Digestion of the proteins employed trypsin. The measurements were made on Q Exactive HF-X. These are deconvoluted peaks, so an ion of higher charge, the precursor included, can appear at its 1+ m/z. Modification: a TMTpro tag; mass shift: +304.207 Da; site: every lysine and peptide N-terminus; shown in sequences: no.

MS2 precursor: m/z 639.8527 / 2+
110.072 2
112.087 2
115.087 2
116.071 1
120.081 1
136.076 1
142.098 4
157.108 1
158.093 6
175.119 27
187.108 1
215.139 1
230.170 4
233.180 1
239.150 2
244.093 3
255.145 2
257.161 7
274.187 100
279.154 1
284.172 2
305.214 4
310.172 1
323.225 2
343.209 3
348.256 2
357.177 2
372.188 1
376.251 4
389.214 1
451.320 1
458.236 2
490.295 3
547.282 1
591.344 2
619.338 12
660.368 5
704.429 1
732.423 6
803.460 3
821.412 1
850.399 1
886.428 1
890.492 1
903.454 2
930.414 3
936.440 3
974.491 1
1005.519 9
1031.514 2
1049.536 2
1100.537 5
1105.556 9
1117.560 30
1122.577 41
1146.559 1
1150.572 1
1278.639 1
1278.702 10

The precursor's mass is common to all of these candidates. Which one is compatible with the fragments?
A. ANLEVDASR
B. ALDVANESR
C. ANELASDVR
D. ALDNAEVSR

ANELASDVR (C).

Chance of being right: 0.99
Peak labels:
* 112.087 = immonium R-17
* 157.108 = y1-18
* 158.093 = y1-17
* 175.119 = y1
* 244.093 = internal NE
* 257.161 = y2-17
* 274.187 = y2
* 305.214 = whole tag
* 348.256 = a1
* 357.177 = internal NEL
* 372.188 = y3-17
* 376.251 = b1
* 389.214 = y3
* 458.236 = y4-18
* 490.295 = b2
* 547.282 = y5
* 591.344 = a3
* 619.338 = b3
* 660.368 = y6
* 704.429 = a4
* 732.423 = b4
* 803.460 = b5
* 886.428 = y8-17
* 890.492 = b6
* 903.454 = y8
* 1005.519 = b7
* 1278.702 = prec